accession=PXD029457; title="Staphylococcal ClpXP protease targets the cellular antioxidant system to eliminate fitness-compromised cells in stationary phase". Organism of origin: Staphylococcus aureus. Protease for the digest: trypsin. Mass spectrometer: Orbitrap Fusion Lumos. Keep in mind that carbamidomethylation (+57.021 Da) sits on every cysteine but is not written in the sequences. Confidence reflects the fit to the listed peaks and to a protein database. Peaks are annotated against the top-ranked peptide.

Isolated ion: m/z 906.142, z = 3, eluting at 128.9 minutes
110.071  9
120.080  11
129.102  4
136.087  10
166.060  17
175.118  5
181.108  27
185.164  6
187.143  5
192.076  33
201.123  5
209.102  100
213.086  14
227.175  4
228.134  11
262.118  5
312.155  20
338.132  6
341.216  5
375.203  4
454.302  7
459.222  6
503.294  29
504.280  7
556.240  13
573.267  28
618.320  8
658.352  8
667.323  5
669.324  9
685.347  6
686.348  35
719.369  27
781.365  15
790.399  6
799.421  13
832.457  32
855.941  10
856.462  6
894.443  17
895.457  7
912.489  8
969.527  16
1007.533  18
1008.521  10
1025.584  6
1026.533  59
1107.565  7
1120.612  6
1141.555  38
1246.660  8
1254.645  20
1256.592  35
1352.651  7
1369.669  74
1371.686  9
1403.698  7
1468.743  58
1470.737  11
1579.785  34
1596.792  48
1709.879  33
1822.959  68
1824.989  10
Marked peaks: 175.118 [y1 +R], 503.294 [y4 +TK[+42.0106]G], 618.320 [y5 +D], 719.369 [y6 +T], 832.457 [y7 +L], 969.527 [y8 +H], 1026.533 [y9 +G], 1141.555 [y10 +D], 1256.592 [y11 +D], 1369.669 [y12 +L], 685.347 [y12(2+)], 1468.743 [y13 +V], 1596.792 [y14 +Q], 1709.879 [y15 +L], 1822.959 [y16 +L], 1254.645 [y22(2+)], 209.102 [b2 +AH], 667.323 [b6], 781.365 [b7 +N], 894.443 [b8 +I], 1007.533 [b9 +L], 1120.612 [b10 +L], 1107.565 [b20(2+)], 1008.521 [y9-H2O], 1352.651 [y12-NH3], 1579.785 [y14-NH3], 790.399 [y14-NH3(2+)], 181.108 [a2], 213.086 [int PD], 227.175 [int IL], 228.134 [int NI], 262.118 [int FN], 312.155 [int PDV], 341.216 [int NIL], 375.203 [int FNI], 454.302 [int NILL], 459.222 [int PDVF], 573.267 [int PDVFN], 686.348 [int PDVFNI], 110.071 [imm H], 120.080 [imm F]
Match: AHPDVFNILLQVLDDGHLTDTK[+42.0106]GR (85%)
Molecular formula: C120H190N34O38 | Calculated mass: 2715.3980 Da | Explained intensity: 82% | From protein: ATP-dependent Clp protease ATP-binding subunit ClpC (clpC, Q99W78) | Residues: 622-645